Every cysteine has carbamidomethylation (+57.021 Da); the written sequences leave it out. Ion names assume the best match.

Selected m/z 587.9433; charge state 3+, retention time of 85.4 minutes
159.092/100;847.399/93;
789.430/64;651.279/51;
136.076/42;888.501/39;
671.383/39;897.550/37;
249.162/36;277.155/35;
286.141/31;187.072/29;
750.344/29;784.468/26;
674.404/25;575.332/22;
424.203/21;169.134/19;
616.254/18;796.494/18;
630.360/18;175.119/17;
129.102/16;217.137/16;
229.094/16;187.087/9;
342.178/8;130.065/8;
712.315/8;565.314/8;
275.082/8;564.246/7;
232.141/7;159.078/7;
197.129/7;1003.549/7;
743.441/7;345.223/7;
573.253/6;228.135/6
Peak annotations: 129.102 y1-18 | 159.092 Imm-W | 229.094 b2 | 342.178 b3 | 424.203 y7^2+ | 564.246 y4 | 616.254 b5 | 651.279 y5 | 712.315 b6-17 | 750.344 y6 | 847.399 y7
Peptide call: NNINCLWPVSCQEK
Confidence: near certain
Bonds covered: 7 of 13
Source protein: Lymphocyte antigen 6E (Ly6e, Q64253)
Residues: 37-50
Residues whose order the peaks leave open: N4-C5, L6-W7, C11-K14

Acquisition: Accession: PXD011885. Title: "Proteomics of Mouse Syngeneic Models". Derived from Mus musculus. Sample details: strain: A20; tumor type: B cell lymphoma; extract: membrane-enriched fraction. Protease used: trypsin. Mass spectrometer Q Exactive, fragmentation HCD.